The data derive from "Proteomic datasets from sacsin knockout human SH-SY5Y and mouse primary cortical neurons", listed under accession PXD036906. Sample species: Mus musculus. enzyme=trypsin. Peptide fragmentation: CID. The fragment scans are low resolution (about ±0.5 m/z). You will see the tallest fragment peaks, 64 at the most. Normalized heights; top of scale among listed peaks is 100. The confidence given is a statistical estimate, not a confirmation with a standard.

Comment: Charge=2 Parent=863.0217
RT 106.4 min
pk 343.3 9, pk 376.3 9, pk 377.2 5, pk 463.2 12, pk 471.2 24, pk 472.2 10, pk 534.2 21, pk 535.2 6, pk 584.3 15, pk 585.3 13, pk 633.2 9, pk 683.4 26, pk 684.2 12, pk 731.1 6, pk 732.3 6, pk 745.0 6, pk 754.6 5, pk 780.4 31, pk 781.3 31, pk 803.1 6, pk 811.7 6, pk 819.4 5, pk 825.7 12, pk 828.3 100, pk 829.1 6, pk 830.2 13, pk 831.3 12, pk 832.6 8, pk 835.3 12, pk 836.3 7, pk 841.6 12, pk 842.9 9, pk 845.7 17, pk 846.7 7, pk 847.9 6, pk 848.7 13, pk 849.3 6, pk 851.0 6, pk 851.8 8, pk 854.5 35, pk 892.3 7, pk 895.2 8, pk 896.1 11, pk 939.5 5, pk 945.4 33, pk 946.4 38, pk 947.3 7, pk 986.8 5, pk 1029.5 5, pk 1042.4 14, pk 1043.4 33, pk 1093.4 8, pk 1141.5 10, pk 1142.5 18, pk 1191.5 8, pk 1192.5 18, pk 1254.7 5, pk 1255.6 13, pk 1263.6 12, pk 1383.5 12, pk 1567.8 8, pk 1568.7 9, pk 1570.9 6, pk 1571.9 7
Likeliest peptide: [TMT6plex]-LQIVFDFVASK[TMT6plex]
ID confidence: 99%
Modified residues: a TMT 6/10/11-plex tag on the N-terminus and a TMT 6/10/11-plex tag on K11
Elemental formula: C77[13C]8H135N15[15N]2O20
Calculated monoisotopic mass: 1724.0278 Da
Error: +0.6 ppm
Explained intensity: 30%
Bond coverage: 10 of 10
Organism: Mus musculus
Precursor neutral mass: 1724.029 Da
Fragment annotation: b1 (343.3); y1 (376.3); y2 (463.2); b2 (471.2); b2 isotope (472.2); y3 (534.2); y3 isotope (535.2); b3 (584.3); y4 (633.2); b4 (683.4); b4 isotope (684.2); y5 (780.4); y6 (895.2); b6 (945.4); y7 (1042.4); y8 (1141.5); b8 (1191.5); y9 (1254.7)